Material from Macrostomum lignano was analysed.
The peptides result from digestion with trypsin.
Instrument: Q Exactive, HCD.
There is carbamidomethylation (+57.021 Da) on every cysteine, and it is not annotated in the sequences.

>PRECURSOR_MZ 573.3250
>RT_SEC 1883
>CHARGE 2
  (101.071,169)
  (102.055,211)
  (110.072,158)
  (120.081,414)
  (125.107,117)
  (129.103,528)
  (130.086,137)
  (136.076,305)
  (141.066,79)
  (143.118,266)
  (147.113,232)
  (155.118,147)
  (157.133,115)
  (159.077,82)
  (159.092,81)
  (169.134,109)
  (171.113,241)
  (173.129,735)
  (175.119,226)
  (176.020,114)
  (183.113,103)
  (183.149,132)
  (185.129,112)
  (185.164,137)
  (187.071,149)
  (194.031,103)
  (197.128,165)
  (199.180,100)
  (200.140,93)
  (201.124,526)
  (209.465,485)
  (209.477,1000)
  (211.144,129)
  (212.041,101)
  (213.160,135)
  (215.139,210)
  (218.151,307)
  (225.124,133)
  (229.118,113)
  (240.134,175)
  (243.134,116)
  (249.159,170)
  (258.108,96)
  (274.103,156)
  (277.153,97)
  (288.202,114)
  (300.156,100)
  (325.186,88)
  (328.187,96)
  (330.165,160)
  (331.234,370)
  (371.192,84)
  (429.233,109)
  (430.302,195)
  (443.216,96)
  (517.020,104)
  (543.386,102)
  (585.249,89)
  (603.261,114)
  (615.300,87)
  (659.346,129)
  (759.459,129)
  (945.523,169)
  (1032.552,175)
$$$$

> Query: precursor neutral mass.
Take the m/z, subtract 1.00728, multiply what remains by 2, and you get 1144.635 Da.

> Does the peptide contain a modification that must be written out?
No, nothing to report.

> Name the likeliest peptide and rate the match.
LSGETDLVIAK, probability 99%

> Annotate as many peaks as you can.
immonium E (102.055); y1-H2O (129.103); y1-NH3 (130.086); y1 (147.113); a2 (173.129); b2-H2O (183.113); y2-H2O (200.140); b2 (201.124); y2 (218.151); b3-H2O (240.134); SGE internal (274.103); DLV internal (328.187); TDL internal (330.165); y3 (331.234); TDLV internal (429.233); y4 (430.302); y5 (543.386); b6-H2O (585.249); b6 (603.261); y7 (759.459); y9 (945.523); y10 (1032.552)

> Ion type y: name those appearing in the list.
y1, y2, y3, y4, y5, y7, y9 and y10.

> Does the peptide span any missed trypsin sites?
It has none.

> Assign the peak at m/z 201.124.
m/z 201.124 corresponds to b2, i.e. the first 2 residues (LS), charge 1+.